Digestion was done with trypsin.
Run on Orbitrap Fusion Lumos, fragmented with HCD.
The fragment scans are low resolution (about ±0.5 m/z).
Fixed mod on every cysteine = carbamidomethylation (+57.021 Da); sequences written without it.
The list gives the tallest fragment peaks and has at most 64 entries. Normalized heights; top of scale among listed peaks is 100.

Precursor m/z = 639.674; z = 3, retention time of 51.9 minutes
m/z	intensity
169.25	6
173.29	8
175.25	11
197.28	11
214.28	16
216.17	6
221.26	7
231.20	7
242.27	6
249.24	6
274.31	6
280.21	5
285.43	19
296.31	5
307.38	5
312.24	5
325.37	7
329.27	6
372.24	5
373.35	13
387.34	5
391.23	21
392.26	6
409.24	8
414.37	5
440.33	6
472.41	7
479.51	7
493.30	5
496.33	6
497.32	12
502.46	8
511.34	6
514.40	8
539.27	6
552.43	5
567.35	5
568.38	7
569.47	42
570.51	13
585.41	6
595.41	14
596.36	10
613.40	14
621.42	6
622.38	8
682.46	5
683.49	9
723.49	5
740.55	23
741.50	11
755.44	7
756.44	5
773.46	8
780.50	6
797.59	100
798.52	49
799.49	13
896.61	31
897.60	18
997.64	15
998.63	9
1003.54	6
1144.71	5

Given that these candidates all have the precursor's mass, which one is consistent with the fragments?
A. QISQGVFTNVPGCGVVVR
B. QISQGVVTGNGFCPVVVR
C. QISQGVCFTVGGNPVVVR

(C)

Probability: 99%
Annotation:
y8	797.59
y8 13C	798.52
y5	569.47
y9	896.61
y7	740.55
y5++	285.43
y9 13C	897.60
a2	214.28
y10	997.64
b6-H2O	595.41
b6	613.40
y5 13C	570.51
y3	373.35
b5-NH3	497.32
y1	175.25
y7 13C	741.50
y6	683.49
y10 13C	998.63
b5	514.40
b7	773.46
b9-H2O++	502.46
y4	472.41
b7-H2O	755.44
y8-NH3	780.50
b9-H2O	1003.54
y2	274.31
b2	242.27
a6	585.41
b5-H2O	496.33
b9++	511.34
b3	329.27
y11	1144.71
b3-NH3	312.24